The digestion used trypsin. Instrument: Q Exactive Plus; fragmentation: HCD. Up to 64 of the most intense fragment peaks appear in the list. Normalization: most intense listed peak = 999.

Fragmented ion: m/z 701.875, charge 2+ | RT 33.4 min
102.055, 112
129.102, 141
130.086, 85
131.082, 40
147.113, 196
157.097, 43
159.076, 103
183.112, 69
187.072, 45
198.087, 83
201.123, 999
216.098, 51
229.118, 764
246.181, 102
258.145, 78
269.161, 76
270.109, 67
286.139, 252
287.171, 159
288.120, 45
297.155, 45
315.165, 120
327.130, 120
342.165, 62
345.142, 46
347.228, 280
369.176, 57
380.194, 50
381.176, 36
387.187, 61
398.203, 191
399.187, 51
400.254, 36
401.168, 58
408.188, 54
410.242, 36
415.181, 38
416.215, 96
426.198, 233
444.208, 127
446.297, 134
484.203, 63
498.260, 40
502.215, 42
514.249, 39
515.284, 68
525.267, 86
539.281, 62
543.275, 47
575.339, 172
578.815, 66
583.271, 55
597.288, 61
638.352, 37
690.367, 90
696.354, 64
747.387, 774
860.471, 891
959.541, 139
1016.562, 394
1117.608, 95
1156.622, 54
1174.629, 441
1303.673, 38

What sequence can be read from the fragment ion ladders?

The precursor m/z of 701.875 at charge 2+ translates to a neutral mass of 1401.735 Da.

The y-ion series, read from the C-terminus, with a start of 19.018 (water plus a proton):
y1 147.113: +128.095 = K
y2 246.181: +99.068 = V
y3 347.228: +101.047 = T
y4 446.297: +99.069 = V
y5 575.339: +129.042 = E
y6 690.367: +115.028 = D
y7 747.387: +57.020 = G
y8 860.471: +113.084 = L/I
y9 959.541: +99.070 = V
y10 1016.562: +57.021 = G
y11 1117.608: +101.046 = T
y12 1174.629: +57.021 = G
y13 1303.673: +129.044 = E
Difference between MH+ and the last y ion: 99.07 = V

b series, reading in from the N-terminus, initial value a proton (1.007):
b2 229.118: +228.111 = possibly D + L/I, or E + V, or M + P
b3 286.139: +57.021 = G
b4 387.187: +101.048 = T
b5 444.208: +57.021 = G
b6 543.275: +99.067 = V

The peptide that matches is VEGTGVLGDEVTVK, with a calculated mass of 1401.735 Da. Telling L from I takes more than these masses.

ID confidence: confident
Peak identities:
102.055	Imm-E
129.102	y1-18
130.086	y1-17
131.082	internal GT-28
147.113	y1
157.097	internal GV
159.076	internal GT
187.072	internal EG
198.087	internal GTG-18
201.123	a2
216.098	internal GTG
229.118	b2
246.181	y2
258.145	a3
270.109	internal EGT-18
286.139	b3
288.120	internal EGT
315.165	internal GTGV
345.142	internal EGTG
347.228	y3
369.176	b4-18
387.187	b4
401.168	internal GDEV
415.181	internal LGDE
416.215	a5
426.198	b5-18
444.208	b5
446.297	y4
515.284	a6
525.267	b6-18
543.275	b6
575.339	y5
578.815	y12-18^2
638.352	b7-18
690.367	y6
747.387	y7
860.471	y8
959.541	y9
1016.562	y10
1117.608	y11
1156.622	y12-18
1174.629	y12
1303.673	y13